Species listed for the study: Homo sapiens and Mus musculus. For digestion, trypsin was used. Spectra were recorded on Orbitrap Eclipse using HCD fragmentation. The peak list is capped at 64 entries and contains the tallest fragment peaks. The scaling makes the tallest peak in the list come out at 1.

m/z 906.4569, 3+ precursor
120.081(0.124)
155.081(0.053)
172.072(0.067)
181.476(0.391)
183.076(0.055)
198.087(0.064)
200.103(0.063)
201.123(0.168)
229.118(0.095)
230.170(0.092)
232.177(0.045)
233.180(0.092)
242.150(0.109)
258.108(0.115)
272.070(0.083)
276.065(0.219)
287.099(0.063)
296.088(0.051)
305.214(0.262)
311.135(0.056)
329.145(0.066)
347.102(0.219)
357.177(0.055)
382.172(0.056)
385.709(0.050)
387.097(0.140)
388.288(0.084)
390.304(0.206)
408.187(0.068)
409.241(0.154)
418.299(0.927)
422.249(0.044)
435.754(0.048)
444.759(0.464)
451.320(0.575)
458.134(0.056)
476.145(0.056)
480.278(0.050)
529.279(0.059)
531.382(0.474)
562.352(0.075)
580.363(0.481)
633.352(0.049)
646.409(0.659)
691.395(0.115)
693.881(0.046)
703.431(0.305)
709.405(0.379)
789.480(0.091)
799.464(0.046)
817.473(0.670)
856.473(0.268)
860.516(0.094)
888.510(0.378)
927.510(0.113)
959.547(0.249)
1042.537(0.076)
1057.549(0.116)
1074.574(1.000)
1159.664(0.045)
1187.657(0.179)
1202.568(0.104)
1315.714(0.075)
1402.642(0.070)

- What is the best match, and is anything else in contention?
  (tmtpro)-ILDGNAADLQAEC(cam)DAFEEK(tmtpro)
Est. probability: 99%

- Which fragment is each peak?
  {"451.320": "y1", "580.363": "y2", "709.405": "y3", "856.473": "y4", "927.510": "y5", "1042.537": "y6", "1202.568": "y7", "1402.642": "y9", "418.299": "b1", "531.382": "b2", "646.409": "b3", "703.431": "b4", "817.473": "b5", "888.510": "b6", "959.547": "b7", "1074.574": "b8", "1187.657": "b9", "1315.714": "b10", "562.352": "y2-H2O", "691.395": "y3-H2O", "799.464": "b5-H2O", "1057.549": "b8-NH3", "390.304": "a1", "789.480": "a5", "860.516": "a6", "1159.664": "a9", "172.072": "internal GN", "200.103": "internal QA", "201.123": "internal LD-CO", "229.118": "internal LD", "242.150": "internal LQ", "258.108": "internal AAD", "276.065": "internal C(cam)D", "287.099": "internal DGN", "311.135": "internal QAE-H2O", "329.145": "internal QAE", "347.102": "internal C(cam)DA", "357.177": "internal DLQ", "476.145": "internal AEC(cam)D", "120.081": "Imm-F", "305.214": "tag ion"}

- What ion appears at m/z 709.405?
  The identity of the m/z 709.405 peak is y3: the last 3 residues (EEK), charge 1+.

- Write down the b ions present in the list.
  b1, b2, b3, b4, b5, b6, b7, b8, b9 and b10.